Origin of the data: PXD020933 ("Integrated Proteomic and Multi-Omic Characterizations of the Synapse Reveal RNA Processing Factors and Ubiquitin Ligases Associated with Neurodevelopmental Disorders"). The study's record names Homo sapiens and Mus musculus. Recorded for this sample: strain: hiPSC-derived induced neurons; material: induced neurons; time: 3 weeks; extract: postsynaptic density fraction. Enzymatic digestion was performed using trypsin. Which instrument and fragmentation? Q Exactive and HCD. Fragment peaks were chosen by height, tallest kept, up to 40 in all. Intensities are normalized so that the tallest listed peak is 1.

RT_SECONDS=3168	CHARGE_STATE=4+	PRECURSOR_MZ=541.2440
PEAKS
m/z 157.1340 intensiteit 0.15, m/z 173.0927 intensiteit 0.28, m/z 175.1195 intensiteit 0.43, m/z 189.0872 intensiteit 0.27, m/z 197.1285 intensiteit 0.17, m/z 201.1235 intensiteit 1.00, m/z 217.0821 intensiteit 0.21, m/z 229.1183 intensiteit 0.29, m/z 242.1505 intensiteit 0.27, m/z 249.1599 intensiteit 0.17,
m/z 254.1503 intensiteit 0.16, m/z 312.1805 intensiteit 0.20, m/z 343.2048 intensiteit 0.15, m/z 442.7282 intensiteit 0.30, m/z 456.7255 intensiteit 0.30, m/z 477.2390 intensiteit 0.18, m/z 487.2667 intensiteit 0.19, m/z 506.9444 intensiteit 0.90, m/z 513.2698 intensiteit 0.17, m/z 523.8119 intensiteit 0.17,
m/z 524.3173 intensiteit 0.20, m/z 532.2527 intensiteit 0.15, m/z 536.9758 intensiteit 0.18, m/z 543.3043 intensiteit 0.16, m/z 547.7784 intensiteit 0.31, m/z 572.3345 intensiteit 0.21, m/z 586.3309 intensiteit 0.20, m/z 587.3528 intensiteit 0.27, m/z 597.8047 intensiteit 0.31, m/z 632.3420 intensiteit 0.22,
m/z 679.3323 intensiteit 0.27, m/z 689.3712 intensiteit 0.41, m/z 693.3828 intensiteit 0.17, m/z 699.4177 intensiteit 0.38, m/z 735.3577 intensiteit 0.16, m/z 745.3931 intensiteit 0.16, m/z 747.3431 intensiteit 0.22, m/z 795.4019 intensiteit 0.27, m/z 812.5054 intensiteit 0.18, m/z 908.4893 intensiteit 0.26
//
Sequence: DIAC[+57.0215]GC[+57.0215]QYLEENHFIHR (prob. 90%)
Modified residues: carbamidomethylation on C4 and carbamidomethylation on C6
Molecular formula: C92H136N28O29S2
Calculated monoisotopic mass: 2160.9469 Da
Bond coverage: 6 of 16
Neutral mass: 2160.947 Da
Fragment ions: y1+ = 175.1195 | y2+ = 312.1805 | y4+ = 572.3345 | y9++ = 597.8047 | y10++ = 679.3323 | b2+ = 229.1183 | y8-H2O++ = 532.2527 | a2+ = 201.1235